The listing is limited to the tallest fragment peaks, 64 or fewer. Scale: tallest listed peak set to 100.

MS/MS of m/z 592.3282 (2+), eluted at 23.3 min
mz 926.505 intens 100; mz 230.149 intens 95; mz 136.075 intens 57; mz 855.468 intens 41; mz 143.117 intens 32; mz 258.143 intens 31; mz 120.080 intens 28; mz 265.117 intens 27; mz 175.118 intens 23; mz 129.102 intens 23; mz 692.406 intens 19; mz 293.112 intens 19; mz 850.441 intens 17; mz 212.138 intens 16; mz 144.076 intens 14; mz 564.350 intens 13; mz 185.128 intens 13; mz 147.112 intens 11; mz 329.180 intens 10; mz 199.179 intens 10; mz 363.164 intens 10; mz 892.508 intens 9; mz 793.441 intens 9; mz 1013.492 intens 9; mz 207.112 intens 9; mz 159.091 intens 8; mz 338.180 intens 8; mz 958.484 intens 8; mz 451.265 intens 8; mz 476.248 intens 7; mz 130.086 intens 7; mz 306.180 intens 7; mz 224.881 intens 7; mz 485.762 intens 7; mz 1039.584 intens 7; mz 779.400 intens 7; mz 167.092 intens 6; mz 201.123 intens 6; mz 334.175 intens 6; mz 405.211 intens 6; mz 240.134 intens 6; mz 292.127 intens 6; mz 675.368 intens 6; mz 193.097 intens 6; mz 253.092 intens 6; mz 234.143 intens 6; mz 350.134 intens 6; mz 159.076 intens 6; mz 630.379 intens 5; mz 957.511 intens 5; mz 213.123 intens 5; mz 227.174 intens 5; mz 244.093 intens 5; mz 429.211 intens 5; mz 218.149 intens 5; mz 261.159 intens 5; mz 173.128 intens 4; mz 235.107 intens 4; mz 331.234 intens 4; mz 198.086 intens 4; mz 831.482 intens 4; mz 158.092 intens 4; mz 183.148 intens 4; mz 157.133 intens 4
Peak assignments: 136.075 is imm Y | 157.133 is int. LA-28 | 158.092 is y1-17 | 175.118 is y1 | 185.128 is int. LA | 199.179 is int. II-28 | 207.112 is int. AY-28 | 227.174 is int. II | 230.149 is a2 | 235.107 is int. AY | 240.134 is b2-18 | 258.143 is b2 | 292.127 is int. YQ | 329.180 is b3 | 338.180 is y2 | 363.164 is int. AYQ | 405.211 is int. YQI | 451.265 is y3 | 476.248 is int. LAYQ | 564.350 is y4 | 692.406 is y5 | 855.468 is y6 | 926.505 is y7 | 1039.584 is y8
Putative IDs: {"(cam)-SLAYQIIYR": "80%", "something unlisted": "20%"}
Observed mass: 1182.642 Da

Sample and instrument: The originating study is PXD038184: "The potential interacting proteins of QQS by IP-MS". The sample comes from Arabidopsis thaliana. The sample: material: anthers; time: flower stage 12-15; extract: immunoprecipitate. Proteins were digested with trypsin. MS instrument: LTQ | fragmentation: HCD.